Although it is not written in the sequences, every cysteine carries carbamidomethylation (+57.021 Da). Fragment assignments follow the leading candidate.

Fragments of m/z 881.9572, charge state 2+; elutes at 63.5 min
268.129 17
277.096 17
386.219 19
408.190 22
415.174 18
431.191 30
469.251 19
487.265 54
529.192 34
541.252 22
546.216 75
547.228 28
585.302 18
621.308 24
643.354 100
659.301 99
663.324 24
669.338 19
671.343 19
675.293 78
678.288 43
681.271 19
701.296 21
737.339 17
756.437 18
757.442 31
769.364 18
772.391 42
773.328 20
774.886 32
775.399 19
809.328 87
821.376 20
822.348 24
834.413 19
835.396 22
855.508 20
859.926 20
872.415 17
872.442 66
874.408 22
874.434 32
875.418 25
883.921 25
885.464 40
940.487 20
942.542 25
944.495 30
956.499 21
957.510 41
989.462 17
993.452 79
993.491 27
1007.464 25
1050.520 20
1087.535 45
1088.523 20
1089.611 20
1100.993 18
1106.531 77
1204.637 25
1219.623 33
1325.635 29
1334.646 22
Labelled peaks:
  386.22 y3 +PNR
  487.27 y4 +T
  643.35 y6 +GV
  756.44 y7 +L
  855.51 y8 +V
  942.54 y9 +S
  1089.61 y10 +F
  1204.64 y11 +D
  774.89 y14(2+) +QDT
  821.38 b7
  1007.46 b9 +SV
  469.25 y4-H2O
  989.46 b9-H2O
Candidate: ITQDTDFSVLGVTPNR (high)
Mods: none | Monoisotopic mass: 1761.8897 Da | Precursor error: +5.7 ppm | Share of listed intensity explained: 19% | Bond coverage: 9 of 15 | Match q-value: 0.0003

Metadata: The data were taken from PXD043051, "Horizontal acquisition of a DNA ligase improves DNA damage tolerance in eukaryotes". Sample origin: Adineta vaga. Sample conditions: material: whole animal soluble protein extract. The proteins were cleaved with trypsin. Data acquired on timsTOF Pro.